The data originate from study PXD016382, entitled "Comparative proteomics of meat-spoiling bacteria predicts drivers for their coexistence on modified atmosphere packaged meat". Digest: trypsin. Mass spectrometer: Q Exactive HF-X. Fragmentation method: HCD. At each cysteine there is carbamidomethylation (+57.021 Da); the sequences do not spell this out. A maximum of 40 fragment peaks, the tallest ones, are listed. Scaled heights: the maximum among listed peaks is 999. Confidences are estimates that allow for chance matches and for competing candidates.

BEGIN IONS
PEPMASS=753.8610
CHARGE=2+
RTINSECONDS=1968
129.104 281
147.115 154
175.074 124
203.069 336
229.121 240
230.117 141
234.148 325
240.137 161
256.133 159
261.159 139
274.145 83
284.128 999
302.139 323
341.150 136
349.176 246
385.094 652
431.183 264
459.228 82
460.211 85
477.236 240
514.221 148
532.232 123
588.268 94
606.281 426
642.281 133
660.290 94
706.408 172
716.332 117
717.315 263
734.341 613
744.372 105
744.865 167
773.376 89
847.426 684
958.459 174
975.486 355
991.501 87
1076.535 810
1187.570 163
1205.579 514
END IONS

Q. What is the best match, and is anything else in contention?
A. DSVETQIQEQDSK
Confidence: 99%

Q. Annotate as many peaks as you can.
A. 129.104: y1-H2O | 147.115: y1 | 175.074: a2 | 203.069: b2 | 229.121: int(VE) | 230.117: int(TQ) | 234.148: y2 | 274.145: a3 | 284.128: b3-H2O | 302.139: b3 | 349.176: y3 | 431.183: b4 | 459.228: y4-H2O | 460.211: y4-NH3 | 477.236: y4 | 514.221: b5-H2O | 532.232: b5 | 588.268: y5-H2O | 606.281: y5 | 642.281: b6-H2O | 660.290: b6 | 716.332: y6-H2O | 717.315: y6-NH3 | 734.341: y6 | 773.376: b7 | 847.426: y7 | 958.459: y8-NH3 | 975.486: y8 | 1076.535: y9 | 1187.570: y10-H2O | 1205.579: y10

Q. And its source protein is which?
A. NlpC/P60 domain-containing protein (CKN69_12760, A0A7Z8G3L0, Carnobacterium divergens), residues 28 to 40; the same sequence is also encoded elsewhere (other genes: 1).

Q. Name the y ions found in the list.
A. y1, y2, y3, y4, y5, y6, y7, y8, y9 and y10.